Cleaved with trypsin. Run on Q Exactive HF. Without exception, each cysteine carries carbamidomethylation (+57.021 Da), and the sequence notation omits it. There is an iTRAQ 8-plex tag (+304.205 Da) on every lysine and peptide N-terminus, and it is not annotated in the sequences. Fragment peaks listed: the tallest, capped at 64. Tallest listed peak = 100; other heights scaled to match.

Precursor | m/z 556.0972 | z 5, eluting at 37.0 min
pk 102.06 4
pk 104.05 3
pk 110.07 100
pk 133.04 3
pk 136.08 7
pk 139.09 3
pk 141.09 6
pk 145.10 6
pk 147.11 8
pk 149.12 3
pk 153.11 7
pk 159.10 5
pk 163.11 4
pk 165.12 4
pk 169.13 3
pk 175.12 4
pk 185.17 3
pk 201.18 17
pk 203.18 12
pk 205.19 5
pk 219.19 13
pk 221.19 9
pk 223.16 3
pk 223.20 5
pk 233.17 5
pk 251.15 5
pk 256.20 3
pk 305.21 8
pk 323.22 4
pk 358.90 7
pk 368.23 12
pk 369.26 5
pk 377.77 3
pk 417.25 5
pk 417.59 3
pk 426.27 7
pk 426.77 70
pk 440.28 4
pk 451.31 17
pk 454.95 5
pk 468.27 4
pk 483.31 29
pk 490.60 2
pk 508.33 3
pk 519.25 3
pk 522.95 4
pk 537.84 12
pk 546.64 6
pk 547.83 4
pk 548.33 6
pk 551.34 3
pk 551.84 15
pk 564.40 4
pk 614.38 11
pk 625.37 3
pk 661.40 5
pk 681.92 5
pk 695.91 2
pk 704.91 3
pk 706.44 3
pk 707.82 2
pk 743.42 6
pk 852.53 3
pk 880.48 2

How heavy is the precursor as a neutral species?
The calculation (m/z − 1.00728) × 5 returns 2775.450 Da.

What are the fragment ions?
immonium E (102.06), immonium M (104.05), immonium H (110.07), immonium C(cam) (133.04), immonium Y (136.08), int(LH) (251.15), b4^3 (368.23), b1^2 (369.26), b5^3 (417.25), b2^2 (426.77), y1 (451.31), b6^3 (454.95), b3^2 (483.31), b4^2 (551.84), y2 (614.38), b5^2 (625.37), b6^2 (681.92), y8^2 (707.82), y3 (743.42), b2 (852.53), y4 (880.48)

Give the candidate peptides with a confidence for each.
KDLHFLMECNHEYK (high)

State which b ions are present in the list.
b1, b2, b3, b4, b5 and b6.

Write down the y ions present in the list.
y1, y2, y3, y4 and y8.

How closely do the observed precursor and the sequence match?
The expected m/z is 556.0994, making the error -3.9 ppm.

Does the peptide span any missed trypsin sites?
1: after K1.